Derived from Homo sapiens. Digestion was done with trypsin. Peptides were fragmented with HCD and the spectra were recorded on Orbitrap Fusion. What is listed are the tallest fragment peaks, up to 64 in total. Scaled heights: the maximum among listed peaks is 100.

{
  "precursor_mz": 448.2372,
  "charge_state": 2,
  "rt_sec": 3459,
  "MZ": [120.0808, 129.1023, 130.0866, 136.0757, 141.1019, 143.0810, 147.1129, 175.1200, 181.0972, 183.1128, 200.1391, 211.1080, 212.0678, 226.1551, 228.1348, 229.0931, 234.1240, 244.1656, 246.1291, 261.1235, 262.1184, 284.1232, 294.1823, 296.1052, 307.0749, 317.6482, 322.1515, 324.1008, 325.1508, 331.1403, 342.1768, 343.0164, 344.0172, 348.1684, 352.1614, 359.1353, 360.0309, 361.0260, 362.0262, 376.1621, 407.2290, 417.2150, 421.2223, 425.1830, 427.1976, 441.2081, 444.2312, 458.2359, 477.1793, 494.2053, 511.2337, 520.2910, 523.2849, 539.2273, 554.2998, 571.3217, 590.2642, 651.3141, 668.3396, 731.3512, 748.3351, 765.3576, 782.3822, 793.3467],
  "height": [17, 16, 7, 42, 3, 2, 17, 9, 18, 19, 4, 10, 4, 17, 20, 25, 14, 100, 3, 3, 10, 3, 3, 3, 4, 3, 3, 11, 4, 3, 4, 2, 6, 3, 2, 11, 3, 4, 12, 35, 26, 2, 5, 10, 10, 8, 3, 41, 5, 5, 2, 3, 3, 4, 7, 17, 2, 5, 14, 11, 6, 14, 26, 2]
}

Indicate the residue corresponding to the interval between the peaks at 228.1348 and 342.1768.
The spacing comes out at 114.0420. That corresponds to asparagine (N), residue mass 114.0429.

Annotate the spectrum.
{"147.1129": "y1", "244.1656": "y2", "407.2290": "y3", "554.2998": "y4", "668.3396": "y5", "782.3822": "y6", "228.1348": "b2", "342.1768": "b3", "129.1023": "y1-H2O", "130.0866": "y1-NH3", "226.1551": "y2-H2O", "651.3141": "y5-NH3", "765.3576": "y6-NH3", "211.1080": "b2-NH3", "325.1508": "b3-NH3", "731.3512": "b6-H2O", "200.1391": "a2", "229.0931": "internal-NN", "234.1240": "internal-NF-CO", "261.1235": "internal-YP", "262.1184": "internal-NF", "376.1621": "internal-NNF", "425.1830": "internal-NFY", "539.2273": "internal-NNFY", "120.0808": "imm. F", "136.0757": "imm. Y"}

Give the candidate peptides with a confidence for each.
LNNFYPK
ID confidence: 99%
Alternatives: none

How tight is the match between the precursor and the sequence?
The theoretical value, m/z 448.2373, yields a relative error of -0.1 ppm.

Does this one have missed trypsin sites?
Zero.

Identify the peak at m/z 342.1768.
m/z 342.1768 is identified as b3, representing the first 3 residues (LNN), charge 1+.